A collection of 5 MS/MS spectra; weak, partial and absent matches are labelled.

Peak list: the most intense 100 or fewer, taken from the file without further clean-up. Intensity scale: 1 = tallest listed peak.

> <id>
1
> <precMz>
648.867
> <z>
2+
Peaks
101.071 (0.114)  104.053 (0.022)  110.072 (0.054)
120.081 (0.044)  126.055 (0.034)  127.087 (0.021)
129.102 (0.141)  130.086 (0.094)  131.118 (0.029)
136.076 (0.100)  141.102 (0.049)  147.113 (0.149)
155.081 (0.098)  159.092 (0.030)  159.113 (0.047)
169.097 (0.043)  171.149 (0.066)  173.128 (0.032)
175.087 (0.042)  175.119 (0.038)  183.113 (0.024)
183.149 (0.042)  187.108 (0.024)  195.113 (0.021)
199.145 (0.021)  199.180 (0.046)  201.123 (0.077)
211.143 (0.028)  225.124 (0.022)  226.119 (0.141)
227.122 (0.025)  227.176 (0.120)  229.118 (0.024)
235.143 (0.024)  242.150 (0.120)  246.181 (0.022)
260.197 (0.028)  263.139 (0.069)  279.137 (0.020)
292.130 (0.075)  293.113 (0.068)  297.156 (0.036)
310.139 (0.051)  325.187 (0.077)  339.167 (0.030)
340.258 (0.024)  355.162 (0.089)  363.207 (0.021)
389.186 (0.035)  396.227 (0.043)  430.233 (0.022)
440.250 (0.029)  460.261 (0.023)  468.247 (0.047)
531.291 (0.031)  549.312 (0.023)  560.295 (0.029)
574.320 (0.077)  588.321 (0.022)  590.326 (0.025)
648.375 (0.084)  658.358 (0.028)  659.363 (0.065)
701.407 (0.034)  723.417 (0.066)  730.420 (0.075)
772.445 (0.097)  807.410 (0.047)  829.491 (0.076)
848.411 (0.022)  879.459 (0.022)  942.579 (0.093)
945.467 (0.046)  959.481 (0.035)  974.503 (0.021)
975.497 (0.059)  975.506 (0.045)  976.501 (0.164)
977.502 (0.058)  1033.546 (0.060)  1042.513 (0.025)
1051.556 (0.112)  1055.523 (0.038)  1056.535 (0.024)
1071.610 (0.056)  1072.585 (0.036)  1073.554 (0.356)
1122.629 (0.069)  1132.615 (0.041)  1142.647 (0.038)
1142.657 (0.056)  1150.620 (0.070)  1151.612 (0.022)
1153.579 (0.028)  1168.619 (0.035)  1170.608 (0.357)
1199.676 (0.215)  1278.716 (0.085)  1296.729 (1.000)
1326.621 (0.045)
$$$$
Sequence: PGAELVRPGSSVK
Est. probability: 99%
Elemental formula: C56H97N17O18
Matched intensity: 42%
Cleavages seen: 9 of 12
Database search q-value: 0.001
Precursor neutral mass: 1295.719 Da
Peak identities:
  127.087 a2
  129.102 y1-H2O
  130.086 y1-NH3
  147.113 y1
  155.081 b2
  226.119 b3
  227.122 b3 iso1
  246.181 y2
  355.162 b4
  440.250 a5
  468.247 b5
  574.320 y6
  723.417 b7
  730.420 y7
  829.491 y8
  942.579 y9
  1033.546 b11-H2O
  1051.556 b11
  1071.610 y10
  1122.629 a12
  1132.615 b12-H2O
  1142.657 y11
  1150.620 b12
  1199.676 y12
  1296.729 precursor

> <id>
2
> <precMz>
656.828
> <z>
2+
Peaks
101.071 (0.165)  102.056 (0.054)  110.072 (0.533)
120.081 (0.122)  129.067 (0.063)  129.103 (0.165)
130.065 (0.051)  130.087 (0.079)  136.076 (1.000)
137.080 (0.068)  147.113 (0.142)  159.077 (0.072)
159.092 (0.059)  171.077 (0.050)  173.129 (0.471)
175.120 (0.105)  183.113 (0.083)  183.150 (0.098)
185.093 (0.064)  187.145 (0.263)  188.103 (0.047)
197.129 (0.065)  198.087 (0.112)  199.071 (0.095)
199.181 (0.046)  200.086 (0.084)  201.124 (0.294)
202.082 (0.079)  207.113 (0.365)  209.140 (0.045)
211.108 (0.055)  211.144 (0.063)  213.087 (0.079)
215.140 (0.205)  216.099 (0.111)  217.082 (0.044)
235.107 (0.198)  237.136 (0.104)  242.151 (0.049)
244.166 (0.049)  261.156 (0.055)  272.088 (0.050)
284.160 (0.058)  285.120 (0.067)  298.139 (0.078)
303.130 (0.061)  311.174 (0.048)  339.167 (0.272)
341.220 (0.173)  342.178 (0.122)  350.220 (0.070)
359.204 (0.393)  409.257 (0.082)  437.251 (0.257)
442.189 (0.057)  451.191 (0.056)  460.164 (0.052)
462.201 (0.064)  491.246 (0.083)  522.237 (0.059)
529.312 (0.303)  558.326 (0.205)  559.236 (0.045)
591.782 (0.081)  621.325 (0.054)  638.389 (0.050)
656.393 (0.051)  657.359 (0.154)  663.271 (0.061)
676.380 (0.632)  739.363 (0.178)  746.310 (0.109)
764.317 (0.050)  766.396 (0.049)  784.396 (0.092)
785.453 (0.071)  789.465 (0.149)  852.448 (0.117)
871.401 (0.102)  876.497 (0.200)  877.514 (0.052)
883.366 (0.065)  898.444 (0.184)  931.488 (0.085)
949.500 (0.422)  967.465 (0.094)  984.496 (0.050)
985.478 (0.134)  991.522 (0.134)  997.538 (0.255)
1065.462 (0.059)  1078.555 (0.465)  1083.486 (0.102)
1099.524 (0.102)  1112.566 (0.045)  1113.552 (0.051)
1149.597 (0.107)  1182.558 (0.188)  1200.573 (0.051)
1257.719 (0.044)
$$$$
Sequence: YASDSIFGIPSR
Est. probability: 75%
Precursor neutral mass: 1311.641 Da
Peak identities:
  120.081 Imm-F
  136.076 Imm-Y
  137.080 Imm-Y iso1
  175.120 y1
  207.113 a2
  235.107 b2
  342.178 y3-NH3
  359.204 y3
  529.312 y5
  676.380 y6
  789.465 y7
  876.497 y8
  991.522 y9
  1078.555 y10
  1149.597 y11

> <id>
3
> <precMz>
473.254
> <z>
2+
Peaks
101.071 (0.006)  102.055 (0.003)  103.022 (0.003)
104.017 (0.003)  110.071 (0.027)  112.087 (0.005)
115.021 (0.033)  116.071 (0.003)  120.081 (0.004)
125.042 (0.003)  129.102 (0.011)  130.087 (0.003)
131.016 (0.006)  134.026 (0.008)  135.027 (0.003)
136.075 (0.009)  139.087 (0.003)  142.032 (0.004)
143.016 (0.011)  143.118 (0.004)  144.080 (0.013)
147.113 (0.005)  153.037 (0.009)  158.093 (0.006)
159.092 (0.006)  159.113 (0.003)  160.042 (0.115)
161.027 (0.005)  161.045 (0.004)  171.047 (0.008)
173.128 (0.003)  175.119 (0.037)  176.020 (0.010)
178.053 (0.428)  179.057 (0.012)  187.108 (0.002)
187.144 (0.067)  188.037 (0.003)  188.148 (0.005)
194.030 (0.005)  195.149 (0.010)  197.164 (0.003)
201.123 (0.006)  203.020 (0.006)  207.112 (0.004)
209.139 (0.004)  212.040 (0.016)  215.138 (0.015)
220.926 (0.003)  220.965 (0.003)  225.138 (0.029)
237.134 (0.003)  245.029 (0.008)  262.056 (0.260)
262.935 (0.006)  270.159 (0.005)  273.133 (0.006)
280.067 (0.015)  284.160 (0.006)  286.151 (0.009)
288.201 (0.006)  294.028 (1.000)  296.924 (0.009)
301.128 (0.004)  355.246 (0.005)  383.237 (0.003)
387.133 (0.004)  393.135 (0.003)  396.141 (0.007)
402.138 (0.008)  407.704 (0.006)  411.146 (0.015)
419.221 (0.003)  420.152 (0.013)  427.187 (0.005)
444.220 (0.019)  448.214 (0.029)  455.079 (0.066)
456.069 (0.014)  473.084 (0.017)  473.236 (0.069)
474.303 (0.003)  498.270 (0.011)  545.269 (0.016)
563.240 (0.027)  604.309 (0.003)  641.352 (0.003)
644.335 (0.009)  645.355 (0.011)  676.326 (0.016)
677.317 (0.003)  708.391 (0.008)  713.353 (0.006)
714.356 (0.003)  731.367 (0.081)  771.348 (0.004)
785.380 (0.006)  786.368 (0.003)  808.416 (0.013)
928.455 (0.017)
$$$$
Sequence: TLSVTPGDR
Est. probability: 70%
Precursor neutral mass: 944.493 Da
Peak identities:
  112.087 Imm-R-NH3
  158.093 y1-NH3
  175.119 y1
  187.144 a2
  188.148 a2 iso1
  215.138 b2
  284.160 b3-H2O
  444.220 y4
  545.269 y5
  644.335 y6
  713.353 y7-H2O
  714.356 y7-H2O iso1
  731.367 y7

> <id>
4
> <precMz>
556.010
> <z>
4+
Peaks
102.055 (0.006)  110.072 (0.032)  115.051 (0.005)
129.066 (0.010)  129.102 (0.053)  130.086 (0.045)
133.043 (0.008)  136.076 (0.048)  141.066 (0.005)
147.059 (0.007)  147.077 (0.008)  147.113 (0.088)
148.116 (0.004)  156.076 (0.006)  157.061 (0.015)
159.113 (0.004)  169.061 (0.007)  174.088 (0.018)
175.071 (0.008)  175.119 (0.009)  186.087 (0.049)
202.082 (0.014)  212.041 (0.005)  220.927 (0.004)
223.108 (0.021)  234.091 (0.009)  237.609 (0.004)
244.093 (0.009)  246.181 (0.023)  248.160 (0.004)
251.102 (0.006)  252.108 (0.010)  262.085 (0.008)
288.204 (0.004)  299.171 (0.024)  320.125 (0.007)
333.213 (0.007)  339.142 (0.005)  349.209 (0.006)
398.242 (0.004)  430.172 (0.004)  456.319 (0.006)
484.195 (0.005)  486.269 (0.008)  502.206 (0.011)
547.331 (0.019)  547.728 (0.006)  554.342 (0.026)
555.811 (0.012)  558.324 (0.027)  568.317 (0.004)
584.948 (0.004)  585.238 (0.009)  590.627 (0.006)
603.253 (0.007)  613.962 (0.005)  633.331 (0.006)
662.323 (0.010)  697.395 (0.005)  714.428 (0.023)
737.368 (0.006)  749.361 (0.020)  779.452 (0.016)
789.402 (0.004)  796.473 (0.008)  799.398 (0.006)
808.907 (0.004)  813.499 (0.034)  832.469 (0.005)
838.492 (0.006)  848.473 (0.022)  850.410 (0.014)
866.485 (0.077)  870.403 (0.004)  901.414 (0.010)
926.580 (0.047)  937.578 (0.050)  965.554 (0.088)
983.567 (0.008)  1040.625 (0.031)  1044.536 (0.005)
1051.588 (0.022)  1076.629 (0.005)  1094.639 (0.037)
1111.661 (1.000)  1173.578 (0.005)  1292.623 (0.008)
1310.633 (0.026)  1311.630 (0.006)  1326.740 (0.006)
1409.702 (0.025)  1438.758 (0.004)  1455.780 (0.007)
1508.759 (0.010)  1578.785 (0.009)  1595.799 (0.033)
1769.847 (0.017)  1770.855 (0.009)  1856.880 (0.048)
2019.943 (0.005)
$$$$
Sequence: NSYSC[Propionamide]SVVHEGLHNHHTTK
Est. probability: 40%
Precursor neutral mass: 2220.011 Da
Peak identities:
  102.055 Imm-E
  110.072 Imm-H
  129.102 y1-H2O
  130.086 y1-NH3
  136.076 Imm-Y
  147.113 y1
  148.116 y1 iso1
  174.088 a2
  202.082 b2
  248.160 y2
  349.209 y3
  486.269 y4
  590.627 y15+++
  737.368 y6
  789.402 y14-H2O++
  1044.536 y9
  1173.578 y10
  1292.623 y11-H2O
  1310.633 y11
  1311.630 y11 iso1
  1409.702 y12
  1508.759 y13
  1578.785 y14-NH3
  1595.799 y14
  1769.847 y15
  1770.855 y15 iso1
  1856.880 y16
  2019.943 y17

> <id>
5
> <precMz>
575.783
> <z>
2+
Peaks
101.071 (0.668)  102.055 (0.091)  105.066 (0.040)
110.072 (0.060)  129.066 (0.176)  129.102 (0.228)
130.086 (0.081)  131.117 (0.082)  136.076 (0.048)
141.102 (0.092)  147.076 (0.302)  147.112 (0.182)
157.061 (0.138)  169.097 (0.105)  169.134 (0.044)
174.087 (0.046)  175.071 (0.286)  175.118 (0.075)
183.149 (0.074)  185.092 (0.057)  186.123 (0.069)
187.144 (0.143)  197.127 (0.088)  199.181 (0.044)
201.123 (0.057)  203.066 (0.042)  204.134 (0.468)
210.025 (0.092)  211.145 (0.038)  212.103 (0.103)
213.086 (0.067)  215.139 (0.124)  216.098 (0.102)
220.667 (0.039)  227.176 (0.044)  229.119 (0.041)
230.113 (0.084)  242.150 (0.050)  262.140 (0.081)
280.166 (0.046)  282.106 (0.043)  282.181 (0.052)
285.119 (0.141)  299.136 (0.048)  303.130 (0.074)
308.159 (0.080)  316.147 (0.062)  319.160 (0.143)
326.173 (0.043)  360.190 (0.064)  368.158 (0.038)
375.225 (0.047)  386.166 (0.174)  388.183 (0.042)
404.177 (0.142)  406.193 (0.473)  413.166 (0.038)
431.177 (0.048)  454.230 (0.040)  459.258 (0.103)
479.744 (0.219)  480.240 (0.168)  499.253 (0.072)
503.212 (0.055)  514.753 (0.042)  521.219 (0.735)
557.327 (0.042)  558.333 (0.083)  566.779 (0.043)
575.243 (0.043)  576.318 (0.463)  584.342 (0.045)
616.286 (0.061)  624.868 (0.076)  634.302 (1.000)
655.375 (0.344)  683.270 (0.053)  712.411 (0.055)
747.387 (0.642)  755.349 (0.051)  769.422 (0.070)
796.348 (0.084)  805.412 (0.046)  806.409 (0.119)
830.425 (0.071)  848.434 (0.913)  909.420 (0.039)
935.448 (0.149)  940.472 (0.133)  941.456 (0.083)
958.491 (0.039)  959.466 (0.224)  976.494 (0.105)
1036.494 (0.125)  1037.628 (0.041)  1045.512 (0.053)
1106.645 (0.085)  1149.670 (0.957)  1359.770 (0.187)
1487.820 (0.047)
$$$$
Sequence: unassigned
Precursor neutral mass: 1149.551 Da

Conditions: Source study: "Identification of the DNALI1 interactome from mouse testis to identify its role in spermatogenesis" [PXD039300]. Sample from Mus musculus. Cleavage enzyme: trypsin. Peaks come from MaxQuant's processed lists, in which most multiply charged fragments are given as 1+.